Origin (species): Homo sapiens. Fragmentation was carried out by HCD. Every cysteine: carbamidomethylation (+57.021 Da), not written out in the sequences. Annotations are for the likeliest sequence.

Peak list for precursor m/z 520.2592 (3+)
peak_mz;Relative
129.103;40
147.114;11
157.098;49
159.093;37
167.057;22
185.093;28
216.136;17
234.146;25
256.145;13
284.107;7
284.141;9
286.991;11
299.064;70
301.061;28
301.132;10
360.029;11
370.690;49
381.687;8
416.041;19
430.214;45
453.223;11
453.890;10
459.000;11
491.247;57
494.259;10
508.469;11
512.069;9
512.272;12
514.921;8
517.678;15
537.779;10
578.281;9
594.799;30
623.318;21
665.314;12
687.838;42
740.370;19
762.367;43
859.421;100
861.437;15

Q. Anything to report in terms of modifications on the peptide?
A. No modifications to list.

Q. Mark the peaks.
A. y1 +K at 147.11 | y2 +S at 234.15 | y4 +QE at 491.25 | y5 +S at 578.28 | y6 +S at 665.31 | y7 +P at 762.37 | y7²⁺ at 381.69 | y8 +P at 859.42 | y8²⁺ at 430.21 | y9²⁺ +K at 494.26 | y10²⁺ +S at 537.78 | y11²⁺ +N at 594.80 | y12²⁺ +W at 687.84 | b2 +SP at 185.09 | y1-H2O at 129.10 | y2-H2O at 216.14 | a2 at 157.10 | int. PW-CO at 256.15 | int. PW at 284.14 | int. WN at 301.13 | imm. W at 159.09

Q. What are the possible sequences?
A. {"SPWNSKPPSSQESK": 0.99}

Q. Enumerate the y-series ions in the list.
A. y1, y2, y4, y5, y6, y7, y8, y9, y10, y11 and y12.

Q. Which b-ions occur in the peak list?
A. b2.

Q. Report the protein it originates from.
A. LIM domain-binding protein 1 (LDB1, Q86U70), residues 388 to 401.

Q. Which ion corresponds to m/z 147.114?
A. m/z: 147.114 | Ion: y1 | Description: the last residue (K), charge 1+